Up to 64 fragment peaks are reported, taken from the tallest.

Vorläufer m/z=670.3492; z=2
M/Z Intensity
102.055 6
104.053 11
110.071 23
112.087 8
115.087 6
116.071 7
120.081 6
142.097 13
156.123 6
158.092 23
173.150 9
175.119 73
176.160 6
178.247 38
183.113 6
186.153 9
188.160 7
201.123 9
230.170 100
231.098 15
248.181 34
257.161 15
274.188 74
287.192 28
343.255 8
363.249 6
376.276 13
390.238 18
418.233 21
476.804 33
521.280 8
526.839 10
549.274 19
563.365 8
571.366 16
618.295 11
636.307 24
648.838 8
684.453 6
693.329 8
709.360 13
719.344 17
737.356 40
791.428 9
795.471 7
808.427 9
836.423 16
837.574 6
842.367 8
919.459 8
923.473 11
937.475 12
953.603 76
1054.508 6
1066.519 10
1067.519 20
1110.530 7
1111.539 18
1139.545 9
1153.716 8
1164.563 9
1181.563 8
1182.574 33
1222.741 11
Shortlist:
1. [TMT6plex]-GMMSTVTEVR [99%]
Formula: C52[13C]4H99N14[15N]O18S2
Theoretical neutral mass: 1338.6838 Da
Intensity explained: 51%
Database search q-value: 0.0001
From protein: Proteasome adapter and scaffold protein ECM29 (ECPAS, Q5VYK3)
Protein positions: 1262-1271
Species: Homo sapiens
Order taken from the database: none
Peak labels: y(1)+ 175.119; y(2)+ 274.188; y(7)+ 791.428; b(1)+ 287.192; b(2)+ 418.233; b(3)+ 549.274; b(4)+ 636.307; b(5)+ 737.356; b(6)+ 836.423; b(7)+ 937.475; b(8)+ 1066.519; y(1)-NH3+ 158.092; y(2)-NH3+ 257.161; b(4)-H2O+ 618.295; b(5)-H2O+ 719.344; b(7)-H2O+ 919.459; a(2)+ 390.238; a(3)+ 521.280; a(5)+ 709.360; a(6)+ 808.427; immonium E 102.055; immonium M 104.053; immonium R-NH3 112.087; intact tag 230.170

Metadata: Source organism: Homo sapiens. Protein digestion was performed with trypsin. Acquisition instrument: Q Exactive.